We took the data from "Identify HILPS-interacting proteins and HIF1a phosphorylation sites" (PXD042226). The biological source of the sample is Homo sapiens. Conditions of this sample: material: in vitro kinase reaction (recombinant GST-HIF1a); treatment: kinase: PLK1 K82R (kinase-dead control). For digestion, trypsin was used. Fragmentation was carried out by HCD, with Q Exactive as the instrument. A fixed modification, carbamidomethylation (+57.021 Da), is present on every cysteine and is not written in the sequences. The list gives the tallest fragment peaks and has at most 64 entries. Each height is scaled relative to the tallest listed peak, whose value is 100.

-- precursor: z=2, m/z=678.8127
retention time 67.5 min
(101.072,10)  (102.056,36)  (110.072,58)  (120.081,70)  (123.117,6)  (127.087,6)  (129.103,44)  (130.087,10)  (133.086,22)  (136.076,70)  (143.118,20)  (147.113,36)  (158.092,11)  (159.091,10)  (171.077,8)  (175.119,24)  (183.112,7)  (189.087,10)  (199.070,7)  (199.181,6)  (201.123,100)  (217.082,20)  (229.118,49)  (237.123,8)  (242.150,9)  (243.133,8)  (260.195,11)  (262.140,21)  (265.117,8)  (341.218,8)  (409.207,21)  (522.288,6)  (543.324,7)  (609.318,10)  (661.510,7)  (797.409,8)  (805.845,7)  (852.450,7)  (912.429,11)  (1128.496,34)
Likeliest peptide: VESEDTSSLFDK - high, 99%
Mods: none
Chemical formula: C57H89N13O25
Theoretical neutral mass: 1355.6093 Da
Explained intensity: 60%
Bonds covered: 8 of 11
Protein: Hypoxia-inducible factor 1-alpha (HIF1A, Q16665)
Species: Homo sapiens
Annotation: 147.113 -> y1 | 262.140 -> y2 | 409.207 -> y3 | 522.288 -> y4 | 609.318 -> y5 | 797.409 -> y7 | 912.429 -> y8 | 1128.496 -> y10 | 229.118 -> b2 | 129.103 -> y1-18 | 130.087 -> y1-17 | 201.123 -> a2 | 171.077 -> int(TS-18) | 189.087 -> int(TS) | 199.070 -> int(ES-18) | 217.082 -> int(ES) | 102.056 -> E immonium | 120.081 -> F immonium